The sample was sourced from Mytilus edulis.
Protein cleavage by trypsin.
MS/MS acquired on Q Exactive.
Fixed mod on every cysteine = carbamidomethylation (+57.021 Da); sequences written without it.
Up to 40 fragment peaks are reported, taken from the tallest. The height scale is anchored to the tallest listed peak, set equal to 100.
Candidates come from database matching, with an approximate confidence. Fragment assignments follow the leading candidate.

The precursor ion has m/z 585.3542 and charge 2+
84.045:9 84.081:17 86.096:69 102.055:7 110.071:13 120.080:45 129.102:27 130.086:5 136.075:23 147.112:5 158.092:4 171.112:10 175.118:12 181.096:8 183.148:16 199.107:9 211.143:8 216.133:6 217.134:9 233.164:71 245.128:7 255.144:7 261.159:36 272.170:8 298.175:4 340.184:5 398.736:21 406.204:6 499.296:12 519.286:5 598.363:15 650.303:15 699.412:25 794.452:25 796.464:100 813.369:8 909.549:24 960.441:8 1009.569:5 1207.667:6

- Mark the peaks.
  86.096 → L/I immonium
120.080 → F immonium
158.092 → y1-NH3
171.112 → int PT-CO
175.118 → y1
181.096 → int PT-H2O
183.148 → int LP-CO
199.107 → int PT
211.143 → int LP
233.164 → a2
255.144 → y2-NH3
261.159 → b2
272.170 → y2
298.175 → int PTV
398.736 → y7++
499.296 → y4
598.363 → y5
699.412 → y6
796.464 → y7
909.549 → y8

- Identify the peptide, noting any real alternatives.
  FILPTVLNPR
Confidence: almost certain, 99%

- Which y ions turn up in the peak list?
  y1, y2, y4, y5, y6, y7 and y8.

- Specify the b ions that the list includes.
  b2.

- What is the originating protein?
  von Willebrand factor A domain-containing protein 5A (MEDL_64089, A0A8S3VFU5), residues 67 to 76.

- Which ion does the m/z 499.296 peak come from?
  The peak at m/z 499.296 is y4: the last 4 residues (LNPR), charge 1+.